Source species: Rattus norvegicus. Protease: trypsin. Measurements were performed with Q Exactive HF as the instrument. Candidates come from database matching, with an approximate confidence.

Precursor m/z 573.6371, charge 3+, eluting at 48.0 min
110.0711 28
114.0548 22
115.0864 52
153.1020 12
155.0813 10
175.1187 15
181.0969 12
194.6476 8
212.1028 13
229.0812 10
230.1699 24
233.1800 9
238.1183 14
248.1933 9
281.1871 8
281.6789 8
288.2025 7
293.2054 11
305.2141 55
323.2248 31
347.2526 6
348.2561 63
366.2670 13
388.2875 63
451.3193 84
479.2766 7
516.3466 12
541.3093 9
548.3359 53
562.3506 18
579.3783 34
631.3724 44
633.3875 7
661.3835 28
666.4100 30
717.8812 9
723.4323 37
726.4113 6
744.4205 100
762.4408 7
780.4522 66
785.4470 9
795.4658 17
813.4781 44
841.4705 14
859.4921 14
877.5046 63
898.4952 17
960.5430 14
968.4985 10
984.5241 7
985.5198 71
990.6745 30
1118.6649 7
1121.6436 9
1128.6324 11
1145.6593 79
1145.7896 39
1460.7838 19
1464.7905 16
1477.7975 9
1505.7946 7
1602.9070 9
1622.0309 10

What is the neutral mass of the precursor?
Evaluating 3 × (m/z − 1.00728) gives 1717.889 Da.

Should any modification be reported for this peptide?
Yes, modified as follows: acetylation on the N-terminus, a TMTpro tag on K3, phosphorylation on T4 and a TMTpro tag on K10.

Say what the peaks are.
y1 +K[TMTpro] 451.3193
y2 +Q 579.3783
y3 +S 666.4100
y4 +G 723.4323
y5 +G 780.4522
y6 +P 877.5046
b1 +[Acetyl]-A 114.0548
b2 +D 229.0812
b3 +K[TMTpro] 661.3835
y2-NH3 562.3506
y2-NH3^2+ 281.6789
y5-H2O 762.4408
y6-H2O 859.4921
y7-H3PO4 960.5430
b4-H3PO4 744.4205
b5-H3PO4 841.4705
b6-H3PO4 898.4952
a3 633.3875
int PGG 212.1028
whole tag 305.2141

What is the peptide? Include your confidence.
1) [Acetyl]-ADK[TMTpro]T[Phospho]PGGSQK[TMTpro] (confidence 99%)